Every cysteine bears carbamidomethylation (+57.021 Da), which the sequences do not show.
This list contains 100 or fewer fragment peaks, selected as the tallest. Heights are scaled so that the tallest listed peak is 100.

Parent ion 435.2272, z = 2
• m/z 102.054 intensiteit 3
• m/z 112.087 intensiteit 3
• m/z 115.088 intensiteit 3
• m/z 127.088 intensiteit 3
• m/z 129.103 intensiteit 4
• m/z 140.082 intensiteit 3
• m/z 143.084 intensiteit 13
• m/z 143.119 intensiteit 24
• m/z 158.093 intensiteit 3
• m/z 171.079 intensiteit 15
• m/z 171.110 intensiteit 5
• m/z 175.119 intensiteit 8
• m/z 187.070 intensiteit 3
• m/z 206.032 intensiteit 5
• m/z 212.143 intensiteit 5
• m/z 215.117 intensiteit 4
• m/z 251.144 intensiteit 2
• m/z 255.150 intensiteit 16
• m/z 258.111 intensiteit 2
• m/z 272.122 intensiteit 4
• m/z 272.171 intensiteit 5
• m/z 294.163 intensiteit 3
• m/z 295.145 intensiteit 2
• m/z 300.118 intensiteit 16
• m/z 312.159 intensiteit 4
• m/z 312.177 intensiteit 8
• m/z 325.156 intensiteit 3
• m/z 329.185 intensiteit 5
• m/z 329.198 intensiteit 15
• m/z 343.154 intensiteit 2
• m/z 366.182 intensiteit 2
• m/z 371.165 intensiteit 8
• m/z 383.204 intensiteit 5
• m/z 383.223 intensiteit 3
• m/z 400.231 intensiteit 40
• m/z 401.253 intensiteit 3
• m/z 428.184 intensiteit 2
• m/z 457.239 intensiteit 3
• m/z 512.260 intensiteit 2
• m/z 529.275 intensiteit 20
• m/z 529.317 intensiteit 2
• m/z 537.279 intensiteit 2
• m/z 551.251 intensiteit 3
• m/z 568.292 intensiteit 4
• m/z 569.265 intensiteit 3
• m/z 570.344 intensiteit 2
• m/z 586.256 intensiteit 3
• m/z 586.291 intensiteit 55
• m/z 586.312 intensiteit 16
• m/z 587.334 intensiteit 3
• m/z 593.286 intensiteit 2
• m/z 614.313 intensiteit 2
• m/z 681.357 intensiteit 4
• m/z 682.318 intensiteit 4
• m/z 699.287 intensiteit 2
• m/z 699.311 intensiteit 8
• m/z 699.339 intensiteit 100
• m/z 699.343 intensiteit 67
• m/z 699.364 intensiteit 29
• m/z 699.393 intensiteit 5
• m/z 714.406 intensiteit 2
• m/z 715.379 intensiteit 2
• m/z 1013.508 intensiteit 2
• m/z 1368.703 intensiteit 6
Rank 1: GLPGESGPR, probability 0.85
Error: -0.5 ppm; Protein match: Collagen alpha-2(XI) chain (Col11a2, Q64739); Residues: 601-609; Organism: Mus musculus; Measured neutral mass: 868.440 Da; Residues the ladder does not order: G1-L2, P3-S6
Peak identities: y1 175.119, y2 272.171, y3 329.198, y7 699.343, b2 171.110, y1-NH3 158.093, y7-NH3 682.318, a2 143.119, imm. E 102.054, imm. R-NH3 112.087

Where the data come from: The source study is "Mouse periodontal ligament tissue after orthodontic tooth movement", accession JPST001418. Source organism: Mus musculus. Experimental condition: strain: C57BL/6J; material: periodontal ligament, distal side (tension); treatment: none (contralateral control molar); time: 14 days. Proteolytic enzyme: trypsin. Spectra were acquired on TripleTOF 5600.